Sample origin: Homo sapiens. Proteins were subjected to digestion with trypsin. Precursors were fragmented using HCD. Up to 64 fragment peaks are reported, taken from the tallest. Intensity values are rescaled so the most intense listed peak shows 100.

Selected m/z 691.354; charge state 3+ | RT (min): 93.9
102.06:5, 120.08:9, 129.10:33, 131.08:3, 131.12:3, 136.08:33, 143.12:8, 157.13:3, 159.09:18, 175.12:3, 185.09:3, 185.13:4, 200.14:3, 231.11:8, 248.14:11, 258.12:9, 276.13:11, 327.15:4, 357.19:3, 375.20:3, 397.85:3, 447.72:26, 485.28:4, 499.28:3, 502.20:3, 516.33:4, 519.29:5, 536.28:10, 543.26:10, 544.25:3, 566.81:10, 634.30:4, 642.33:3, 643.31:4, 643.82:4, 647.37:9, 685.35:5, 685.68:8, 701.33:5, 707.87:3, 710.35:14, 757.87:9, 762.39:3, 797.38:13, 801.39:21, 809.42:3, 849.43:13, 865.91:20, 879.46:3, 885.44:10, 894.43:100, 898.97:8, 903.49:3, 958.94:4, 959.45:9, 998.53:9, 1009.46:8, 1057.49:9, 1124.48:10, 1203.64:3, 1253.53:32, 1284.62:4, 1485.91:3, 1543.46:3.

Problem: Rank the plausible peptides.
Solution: QFVADVKNLYPSSSPYTR, 0.99

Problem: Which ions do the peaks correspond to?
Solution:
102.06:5 ?, 120.08:9 F immonium, 129.10:33 ?, 131.08:3 ?, 131.12:3 ?, 136.08:33 Y immonium, 143.12:8 ?, 157.13:3 ?, 159.09:18 ?, 175.12:3 y1, 185.09:3 int. PS, 185.13:4 ?, 200.14:3 ?, 231.11:8 ?, 248.14:11 a2, 258.12:9 b2-H2O, 276.13:11 b2, 327.15:4 ?, 357.19:3 b3-H2O, 375.20:3 b3, 397.85:3 ?, 447.72:26 y8 2+, 485.28:4 ?, 499.28:3 b9-H2O 2+, 502.20:3 ?, 516.33:4 ?, 519.29:5 int. KNLY, 536.28:10 y4, 543.26:10 b5-H2O, 544.25:3 b5-NH3, 566.81:10 ?, 634.30:4 y11-NH3 2+, 642.33:3 b6-H2O, 643.31:4 b6-NH3, 643.82:4 ?, 647.37:9 ?, 685.35:5 precursor-H2O 3+, 685.68:8 precursor-NH3 3+, 701.33:5 ?, 707.87:3 ?, 710.35:14 y6, 757.87:9 ?, 762.39:3 ?, 797.38:13 y7, 801.39:21 ?, 809.42:3 ?, 849.43:13 y15 2+, 865.91:20 ?, 879.46:3 ?, 885.44:10 b8-NH3, 894.43:100 y8, 898.97:8 y16 2+, 903.49:3 ?, 958.94:4 ?, 959.45:9 ?, 998.53:9 b9-NH3, 1009.46:8 ?, 1057.49:9 y9, 1124.48:10 ?, 1203.64:3 ?, 1253.53:32 ?, 1284.62:4 y11, 1485.91:3 ?, 1543.46:3 ?.